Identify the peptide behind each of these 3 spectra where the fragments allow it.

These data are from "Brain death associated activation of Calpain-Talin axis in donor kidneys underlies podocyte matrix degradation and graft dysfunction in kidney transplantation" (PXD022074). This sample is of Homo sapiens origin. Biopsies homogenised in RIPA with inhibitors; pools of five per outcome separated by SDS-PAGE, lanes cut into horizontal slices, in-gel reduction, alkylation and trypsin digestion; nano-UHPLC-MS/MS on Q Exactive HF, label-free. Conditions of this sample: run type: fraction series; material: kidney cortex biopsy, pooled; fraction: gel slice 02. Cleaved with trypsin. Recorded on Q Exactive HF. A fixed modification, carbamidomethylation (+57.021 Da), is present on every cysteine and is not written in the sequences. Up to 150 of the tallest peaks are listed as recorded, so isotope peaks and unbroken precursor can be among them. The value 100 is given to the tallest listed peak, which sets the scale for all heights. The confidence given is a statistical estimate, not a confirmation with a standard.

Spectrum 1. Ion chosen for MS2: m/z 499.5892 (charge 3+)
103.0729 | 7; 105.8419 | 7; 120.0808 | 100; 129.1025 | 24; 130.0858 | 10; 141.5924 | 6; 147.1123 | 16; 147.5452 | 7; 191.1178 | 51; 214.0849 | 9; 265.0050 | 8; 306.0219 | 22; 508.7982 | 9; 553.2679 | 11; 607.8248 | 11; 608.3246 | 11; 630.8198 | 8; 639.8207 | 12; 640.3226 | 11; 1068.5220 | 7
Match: unknown

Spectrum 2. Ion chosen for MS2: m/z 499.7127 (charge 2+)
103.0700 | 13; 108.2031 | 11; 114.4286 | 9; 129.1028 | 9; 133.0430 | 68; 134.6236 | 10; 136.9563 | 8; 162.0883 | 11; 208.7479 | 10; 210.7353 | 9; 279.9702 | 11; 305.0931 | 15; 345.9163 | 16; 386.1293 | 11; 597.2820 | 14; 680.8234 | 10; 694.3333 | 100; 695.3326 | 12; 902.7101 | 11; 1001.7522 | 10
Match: none found

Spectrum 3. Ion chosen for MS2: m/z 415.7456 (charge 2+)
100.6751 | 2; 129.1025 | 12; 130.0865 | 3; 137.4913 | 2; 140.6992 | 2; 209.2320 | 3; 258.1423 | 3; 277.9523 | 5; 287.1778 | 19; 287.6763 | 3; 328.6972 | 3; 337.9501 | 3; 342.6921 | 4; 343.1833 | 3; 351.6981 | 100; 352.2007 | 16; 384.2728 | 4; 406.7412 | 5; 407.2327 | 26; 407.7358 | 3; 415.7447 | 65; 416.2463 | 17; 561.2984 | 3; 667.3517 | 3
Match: no reliable match